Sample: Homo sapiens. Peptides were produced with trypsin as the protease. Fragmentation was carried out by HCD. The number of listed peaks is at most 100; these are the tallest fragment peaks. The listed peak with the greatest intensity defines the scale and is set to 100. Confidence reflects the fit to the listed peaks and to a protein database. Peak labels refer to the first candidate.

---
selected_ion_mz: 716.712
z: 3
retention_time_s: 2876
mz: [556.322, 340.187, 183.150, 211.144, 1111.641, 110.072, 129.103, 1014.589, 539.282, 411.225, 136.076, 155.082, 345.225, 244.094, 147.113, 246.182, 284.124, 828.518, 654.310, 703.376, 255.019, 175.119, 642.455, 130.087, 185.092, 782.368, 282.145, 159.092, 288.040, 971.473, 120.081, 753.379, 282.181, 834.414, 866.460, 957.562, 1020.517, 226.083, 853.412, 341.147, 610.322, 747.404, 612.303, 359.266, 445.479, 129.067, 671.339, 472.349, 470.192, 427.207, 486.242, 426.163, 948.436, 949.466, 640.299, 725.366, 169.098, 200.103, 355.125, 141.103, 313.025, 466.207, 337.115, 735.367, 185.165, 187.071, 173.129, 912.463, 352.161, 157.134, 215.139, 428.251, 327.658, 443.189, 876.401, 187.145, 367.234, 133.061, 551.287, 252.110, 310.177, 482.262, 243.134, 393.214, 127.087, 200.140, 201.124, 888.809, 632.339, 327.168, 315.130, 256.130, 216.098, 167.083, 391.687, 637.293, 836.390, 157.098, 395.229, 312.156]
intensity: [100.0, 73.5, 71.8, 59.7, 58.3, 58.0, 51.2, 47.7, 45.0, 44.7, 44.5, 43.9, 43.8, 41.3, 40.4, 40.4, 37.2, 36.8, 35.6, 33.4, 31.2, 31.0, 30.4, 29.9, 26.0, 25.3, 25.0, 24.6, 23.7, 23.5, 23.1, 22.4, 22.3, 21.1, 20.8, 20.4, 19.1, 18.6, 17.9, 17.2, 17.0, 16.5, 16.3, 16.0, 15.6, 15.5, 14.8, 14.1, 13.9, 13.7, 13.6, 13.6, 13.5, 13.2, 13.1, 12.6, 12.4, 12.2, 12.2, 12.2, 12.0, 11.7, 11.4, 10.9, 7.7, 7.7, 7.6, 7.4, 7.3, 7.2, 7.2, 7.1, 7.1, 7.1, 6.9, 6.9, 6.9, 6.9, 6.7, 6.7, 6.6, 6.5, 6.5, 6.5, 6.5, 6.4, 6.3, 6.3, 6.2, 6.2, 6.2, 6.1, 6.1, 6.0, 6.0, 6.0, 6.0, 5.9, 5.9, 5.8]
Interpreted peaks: 147.113 is y1 | 246.182 is y2 | 359.266 is y3 | 472.349 is y4 | 642.455 is y6 | 828.518 is y8 | 957.562 is y9 | 1014.589 is y10 | 1111.641 is y11 | 556.322 is y11 2+ | 185.092 is b2 | 282.145 is b3 | 395.229 is b4 | 129.103 is y1-H2O | 130.087 is y1-NH3 | 167.083 is b2-H2O | 948.436 is b9-H2O | 157.098 is a2 | 367.234 is a4 | 226.083 is internal-GEG-H2O | 244.094 is internal-GEG | 282.181 is internal-APL | 284.124 is internal-PGE | 315.130 is internal-AQD | 340.187 is internal-PLE | 341.147 is internal-PGEG | 411.225 is internal-APLE | 443.189 is internal-AQDQ | 470.192 is internal-PGEGE | 539.282 is internal-PLEAQ | 654.310 is internal-PLEAQD
Assignment: [Acetyl]-AAPLEAQDQAPGEGEGLLIVK
Confidence: almost certain
Other possibilities: none found
Share of listed intensity explained: 46%
Organism: Homo sapiens
Precursor neutral mass: 2147.114 Da